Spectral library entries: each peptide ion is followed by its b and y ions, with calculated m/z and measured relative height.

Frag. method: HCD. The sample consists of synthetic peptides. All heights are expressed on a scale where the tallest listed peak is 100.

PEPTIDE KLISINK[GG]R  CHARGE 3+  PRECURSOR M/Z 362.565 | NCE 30
<pre>
175.119;41.99 [y(1)]
242.186;10.00 [b(2)]
266.154;2.00 [y(3)^2+]
355.270;20.00 [b(3)]
417.257;48.00 [y(2)]
442.302;66.99 [b(4)]
531.300;100.00 [y(3)]
555.386;9.00 [b(5)]
644.384;8.00 [y(4)]
731.416;22.00 [y(5)]
</pre>

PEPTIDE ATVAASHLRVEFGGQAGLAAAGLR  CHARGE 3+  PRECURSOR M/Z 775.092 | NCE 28
<pre>
173.092;18.40 [b(2)]
175.119;11.49 [y(1)]
272.160;13.79 [b(3)]
343.198;22.99 [b(4)]
345.224;4.60 [y(3)]
414.235;4.60 [b(5)]
416.262;11.49 [y(4)]
454.259;8.04 [b(9)^2+]
487.299;19.54 [y(5)]
503.793;4.60 [b(10)^2+]
558.336;43.68 [y(6)]
568.315;26.44 [b(11)^2+]
594.828;3.45 [y(13)^2+]
638.326;5.75 [b(7)]
641.849;13.79 [b(12)^2+]
670.359;8.04 [b(13)^2+]
671.420;10.35 [y(7)]
698.870;9.20 [b(14)^2+]
728.441;66.65 [y(8)]
751.410;14.94 [b(8)]
762.900;29.88 [b(15)^2+]
786.934;20.69 [y(16)^2+]
798.418;22.99 [b(16)^2+]
799.478;44.82 [y(9)]
826.929;19.54 [b(17)^2+]
843.476;26.44 [y(17)^2+]
883.471;10.35 [b(18)^2+]
912.005;43.68 [y(18)^2+]
918.989;6.90 [b(19)^2+]
927.537;8.04 [y(10)]
954.508;5.75 [b(20)^2+]
955.521;85.06 [y(19)^2+]
984.559;10.35 [y(11)]
991.040;75.88 [y(20)^2+]
1006.579;3.45 [b(10)]
1018.537;9.20 [b(22)^2+]
1026.558;100.00 [y(21)^2+]
1041.580;17.24 [y(12)]
1076.093;35.62 [y(22)^2+]
1135.622;6.90 [b(11)]
1188.648;11.49 [y(13)]
1317.691;4.60 [y(14)]
1339.712;2.30 [b(13)]
1396.733;4.60 [b(14)]
</pre>

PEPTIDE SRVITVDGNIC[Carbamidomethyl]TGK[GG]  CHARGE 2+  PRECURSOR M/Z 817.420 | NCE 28
<pre>
261.156;93.99 [y(1)]
318.177;99.02 [y(2)]
419.225;75.98 [y(3)]
456.293;37.01 [b(4)]
557.341;12.00 [b(5)]
579.255;68.99 [y(4)]
656.409;36.01 [b(6)]
692.340;13.00 [y(5)]
771.436;64.01 [b(7)]
828.457;15.00 [b(8)]
863.404;29.00 [y(7)]
942.500;47.00 [b(9)]
978.431;35.01 [y(8)]
1055.584;100.00 [b(10)]
1178.547;18.01 [y(10)]
1215.615;79.98 [b(11)]
1316.663;64.01 [b(12)]
1373.684;50.98 [b(13)]
1390.699;22.00 [y(12)]
</pre>

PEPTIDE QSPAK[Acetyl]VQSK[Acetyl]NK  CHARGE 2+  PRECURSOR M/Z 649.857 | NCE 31
<pre>
147.113;4.00 [y(1)]
216.098;12.00 [b(2)]
261.156;11.00 [y(2)]
384.188;12.00 [b(4)]
431.261;7.00 [y(3)]
458.267;4.00 [y(7)^2+]
493.785;2.00 [y(8)^2+]
518.293;24.00 [y(4)]
542.311;100.00 [y(9)^2+]
554.293;2.00 [b(5)]
585.828;5.00 [y(10)^2+]
646.352;34.01 [y(5)]
653.362;3.00 [b(6)]
745.420;46.00 [y(6)]
915.526;18.01 [y(7)]
986.563;12.00 [y(8)]
1083.616;41.99 [y(9)]
1152.601;1.00 [b(10)]
1170.648;2.00 [y(10)]
</pre>

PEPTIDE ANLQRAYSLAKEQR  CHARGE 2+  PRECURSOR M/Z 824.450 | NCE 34
<pre>
175.119;62.99 [y(1)]
186.087;37.99 [b(2)]
299.171;17.00 [b(3)]
303.178;100.00 [y(2)]
432.220;9.00 [y(3)]
560.315;8.00 [y(4)]
583.331;17.00 [b(5)]
611.339;6.00 [y(10)^2+]
631.352;11.00 [y(5)]
673.365;11.00 [b(12)^2+]
675.368;9.00 [y(11)^2+]
731.910;11.00 [y(12)^2+]
737.394;9.00 [b(13)^2+]
744.436;10.00 [y(6)]
817.432;8.00 [b(7)]
831.468;24.00 [y(7)]
904.464;12.00 [b(8)]
994.532;25.00 [y(8)]
1017.548;17.00 [b(9)]
1065.569;50.98 [y(9)]
1088.585;26.00 [b(10)]
1216.680;29.00 [b(11)]
1345.722;46.00 [b(12)]
1473.781;10.00 [b(13)]
</pre>